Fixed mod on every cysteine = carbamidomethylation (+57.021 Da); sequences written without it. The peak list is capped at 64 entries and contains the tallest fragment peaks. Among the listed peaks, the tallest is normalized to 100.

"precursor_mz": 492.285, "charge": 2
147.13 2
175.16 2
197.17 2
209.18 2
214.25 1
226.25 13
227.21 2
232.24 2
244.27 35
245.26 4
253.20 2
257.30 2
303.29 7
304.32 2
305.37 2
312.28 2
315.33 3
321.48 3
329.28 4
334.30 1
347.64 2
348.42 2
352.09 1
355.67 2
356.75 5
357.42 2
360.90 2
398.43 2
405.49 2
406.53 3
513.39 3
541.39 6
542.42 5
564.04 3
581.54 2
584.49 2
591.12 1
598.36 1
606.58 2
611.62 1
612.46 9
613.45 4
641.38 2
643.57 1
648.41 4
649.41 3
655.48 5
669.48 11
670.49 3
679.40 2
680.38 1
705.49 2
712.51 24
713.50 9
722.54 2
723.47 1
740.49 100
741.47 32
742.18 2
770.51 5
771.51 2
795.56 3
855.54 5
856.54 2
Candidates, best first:
* GRDLVAGAPK (confident, 99%)
Modified residues: none
Elemental formula: C42H74N14O13
Calculated mass: 982.5560 Da
Share of listed intensity explained: 70%
Cleavages seen: 7 of 9
Stretches of unproven order: G1-R2, L4-V5
Annotation: b8 = 740.49, y2 = 244.27, b8 isotope = 741.47, a8 = 712.51, y2-H2O = 226.25, b7 = 669.48, b6 = 612.46, b5 = 541.39, y8 = 770.51, y7 = 655.48, b3 = 329.28, b6 isotope = 613.45, b7 isotope = 670.49, y3 = 315.33, a5 = 513.39, y1 = 147.13, y8 isotope = 771.51

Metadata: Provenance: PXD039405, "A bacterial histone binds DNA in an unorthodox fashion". Recorded for this sample: organism: Bdellovibrio bacteriovorus; material: cells; extract: sucrose gradient top fraction (soluble cytosolic proteins); method: LTQ Orbitrap Velos, CID, 120 min stepped gradient. The enzyme used for digestion was trypsin. Fragmentation technique: CID. Expect fragment mass errors of up to 0.5 m/z.